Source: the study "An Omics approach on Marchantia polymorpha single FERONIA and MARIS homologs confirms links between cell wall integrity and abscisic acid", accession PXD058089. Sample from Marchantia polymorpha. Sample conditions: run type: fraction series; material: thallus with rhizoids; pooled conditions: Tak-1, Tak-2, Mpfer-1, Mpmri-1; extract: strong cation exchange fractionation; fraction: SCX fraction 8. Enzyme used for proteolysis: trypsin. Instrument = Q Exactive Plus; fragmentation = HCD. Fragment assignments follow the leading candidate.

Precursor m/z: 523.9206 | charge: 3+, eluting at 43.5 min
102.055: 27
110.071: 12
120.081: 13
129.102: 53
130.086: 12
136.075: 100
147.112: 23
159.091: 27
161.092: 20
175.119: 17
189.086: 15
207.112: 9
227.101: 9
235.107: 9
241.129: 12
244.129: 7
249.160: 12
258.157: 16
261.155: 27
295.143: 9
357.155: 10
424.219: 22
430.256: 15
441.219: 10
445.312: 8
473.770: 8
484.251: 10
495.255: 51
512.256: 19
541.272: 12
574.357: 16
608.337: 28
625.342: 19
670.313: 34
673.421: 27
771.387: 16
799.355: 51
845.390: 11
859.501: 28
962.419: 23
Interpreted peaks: 147.112 y_1 +K; 261.155 y_2 +N; 424.219 y_3 +Y; 495.255 y_4 +A; 608.337 y_5 +L; 258.157 b_2 +TR; 484.251 b_4 +PE; 541.272 b_5 +G; 670.313 b_6 +E; 799.355 b_7 +E; 962.419 b_8 +Y; 129.102 y_1-H2O; 130.086 y_1-NH3; 244.129 y_2-NH3; 241.129 b_2-NH3; 207.112 int AY-CO; 227.101 int PE; 235.107 int AY; 102.055 Imm-E; 136.075 Imm-Y
First choice: TRPEGEEYLAYNK, very strong, 99%
Calculated monoisotopic mass: 1568.7471 Da
Precursor mass error: -4.5 ppm
Matched intensity: 63%
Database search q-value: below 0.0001
From protein: DSBA-like thioredoxin domain-containing protein (AXG93_2139s1230, A0A176WK32)
Stretches of unproven order: T1-R2, P3-E4
Probably mixed in: KLDEETEVLAHER (3+, m/z 523.60): 175.119 y_1; 441.219 y_3; 512.256 y_4; 625.342 y_5; 845.390 b_7